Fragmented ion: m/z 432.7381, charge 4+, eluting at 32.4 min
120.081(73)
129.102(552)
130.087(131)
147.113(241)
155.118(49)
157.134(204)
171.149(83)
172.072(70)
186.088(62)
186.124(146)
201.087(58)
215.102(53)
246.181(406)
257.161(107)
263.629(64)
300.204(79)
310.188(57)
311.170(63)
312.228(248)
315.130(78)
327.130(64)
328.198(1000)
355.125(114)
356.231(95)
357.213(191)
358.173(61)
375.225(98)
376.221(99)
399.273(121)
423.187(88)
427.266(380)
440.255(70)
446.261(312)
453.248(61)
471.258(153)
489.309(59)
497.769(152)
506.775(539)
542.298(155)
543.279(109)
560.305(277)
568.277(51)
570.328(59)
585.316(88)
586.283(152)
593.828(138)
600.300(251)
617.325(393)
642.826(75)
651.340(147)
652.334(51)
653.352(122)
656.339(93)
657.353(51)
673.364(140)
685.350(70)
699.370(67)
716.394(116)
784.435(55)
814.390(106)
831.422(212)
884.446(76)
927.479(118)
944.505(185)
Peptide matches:
  KGAAVDGGKLDVGNAEVK: 0.99
Mods: none
Chemical formula: C73H126N22O26
Matched intensity: 79%
Ions assigned:
120.081(73) <b3-H2O++>
129.102(552) <y1-H2O+>
130.087(131) <y1-NH3+>
147.113(241) <y1+>
155.118(49) <n/a>
157.134(204) <n/a>
171.149(83) <n/a>
172.072(70) <int. GN>
186.088(62) <int. NA>
186.124(146) <b2+>
201.087(58) <int. AE>
215.102(53) <int. VD>
246.181(406) <y2+>
257.161(107) <b3+>
263.629(64) <n/a>
300.204(79) <a4+>
310.188(57) <b4-H2O+>
311.170(63) <b4-NH3+>
312.228(248) <n/a>
315.130(78) <int. NAE>
327.130(64) <n/a>
328.198(1000) <b4+>
355.125(114) <n/a>
356.231(95) <int. GGKL>
357.213(191) <y3-H2O+>
358.173(61) <int. DGGK>
375.225(98) <y3+>
376.221(99) <n/a>
399.273(121) <a5+>
423.187(88) <n/a>
427.266(380) <b5+>
440.255(70) <b10-H2O++>
446.261(312) <y4+>
453.248(61) <n/a>
471.258(153) <n/a>
489.309(59) <n/a>
497.769(152) <b11-H2O++>
506.775(539) <b11++>
542.298(155) <b6+>
543.279(109) <y5-NH3+>
560.305(277) <y5+>
568.277(51) <n/a>
570.328(59) <n/a>
585.316(88) <y12-NH3++>
586.283(152) <n/a>
593.828(138) <y12++>
600.300(251) <y6-NH3+>
617.325(393) <y6+>
642.826(75) <y13-NH3++>
651.340(147) <y13++>
652.334(51) <n/a>
653.352(122) <n/a>
656.339(93) <b8+>
657.353(51) <n/a>
673.364(140) <n/a>
685.350(70) <n/a>
699.370(67) <y7-NH3+>
716.394(116) <y7+>
784.435(55) <b9+>
814.390(106) <y8-NH3+>
831.422(212) <y8+>
884.446(76) <n/a>
927.479(118) <y9-NH3+>
944.505(185) <y9+>

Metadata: Organism(s): Homo sapiens. Conditions of this sample: strain: U2OS; extract: His10-SUMO-2 conjugate purification (denaturing). Enzymatic digestion was performed using trypsin. The technique used to fragment the peptides was HCD.